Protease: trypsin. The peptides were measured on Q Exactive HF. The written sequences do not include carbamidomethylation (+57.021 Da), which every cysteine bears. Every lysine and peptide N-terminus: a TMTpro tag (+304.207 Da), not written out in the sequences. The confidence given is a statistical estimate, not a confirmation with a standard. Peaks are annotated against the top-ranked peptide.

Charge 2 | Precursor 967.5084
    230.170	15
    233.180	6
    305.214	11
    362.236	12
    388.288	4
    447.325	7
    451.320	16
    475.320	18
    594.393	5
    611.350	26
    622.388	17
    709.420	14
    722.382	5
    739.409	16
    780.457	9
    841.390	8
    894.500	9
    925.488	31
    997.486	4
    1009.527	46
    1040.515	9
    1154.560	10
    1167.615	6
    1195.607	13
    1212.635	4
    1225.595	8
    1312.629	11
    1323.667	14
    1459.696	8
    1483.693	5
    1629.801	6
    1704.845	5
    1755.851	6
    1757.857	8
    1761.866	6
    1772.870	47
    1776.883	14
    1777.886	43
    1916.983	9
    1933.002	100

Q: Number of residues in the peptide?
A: 11 residues long.

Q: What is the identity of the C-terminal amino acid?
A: Residue: lysine (K).

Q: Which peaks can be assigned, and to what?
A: 451.320: y1 +K, 611.350: y2 +C, 739.409: y3 +Q, 925.488: y4 +W, 1040.515: y5 +D, 1154.560: y6 +N, 1225.595: y7 +A, 1312.629: y8 +S, 1459.696: y9 +F, 362.236: b1 +G, 475.320: b2 +L, 622.388: b3 +F, 709.420: b4 +S, 780.457: b5 +A, 894.500: b6 +N, 1009.527: b7 +D, 1195.607: b8 +W, 1323.667: b9 +Q, 1483.693: b10 +C, 722.382: y3-NH3, 447.325: a2, 594.393: a3, 1167.615: a8, 305.214: intact tag

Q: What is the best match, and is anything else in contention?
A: GLFSANDWQCK
Confidence: near certain

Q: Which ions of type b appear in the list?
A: b1, b2, b3, b4, b5, b6, b7, b8, b9 and b10.